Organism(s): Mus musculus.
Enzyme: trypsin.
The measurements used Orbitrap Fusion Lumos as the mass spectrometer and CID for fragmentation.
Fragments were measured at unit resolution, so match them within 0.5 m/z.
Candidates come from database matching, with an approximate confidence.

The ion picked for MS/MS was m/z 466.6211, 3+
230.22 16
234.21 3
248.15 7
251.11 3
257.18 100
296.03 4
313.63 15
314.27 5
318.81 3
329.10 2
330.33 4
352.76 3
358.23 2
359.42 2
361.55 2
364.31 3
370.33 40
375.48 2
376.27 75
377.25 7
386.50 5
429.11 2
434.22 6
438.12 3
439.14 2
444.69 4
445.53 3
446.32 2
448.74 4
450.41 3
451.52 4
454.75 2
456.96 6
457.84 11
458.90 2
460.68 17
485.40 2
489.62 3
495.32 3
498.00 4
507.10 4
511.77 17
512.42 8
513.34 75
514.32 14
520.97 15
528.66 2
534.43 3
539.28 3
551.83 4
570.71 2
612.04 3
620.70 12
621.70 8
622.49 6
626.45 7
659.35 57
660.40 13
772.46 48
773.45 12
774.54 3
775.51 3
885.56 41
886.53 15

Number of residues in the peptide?
Number of residues: 8.

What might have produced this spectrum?
(tmt)-VQSDLLHK(tmt)
Est. probability: 98%

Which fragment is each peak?
257.18 y2++, 313.63 y3++, 358.23 y1-H2O, 370.33 y4++, 376.27 y1, 377.25 y1 isotope, 460.68 parent-H2O+++, 495.32 y2-H2O, 511.77 b7++, 513.34 y2, 514.32 y2 isotope, 626.45 y3, 659.35 b4, 660.40 b4 isotope, 772.46 b5, 773.45 b5 isotope, 885.56 b6, 886.53 b6 isotope

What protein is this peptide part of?
Sodium-coupled neutral amino acid symporter 1 (Slc38a1, Q8K2P7), residues 335 to 342.

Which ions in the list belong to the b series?
b4, b5, b6 and b7.

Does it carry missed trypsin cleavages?
None were missed.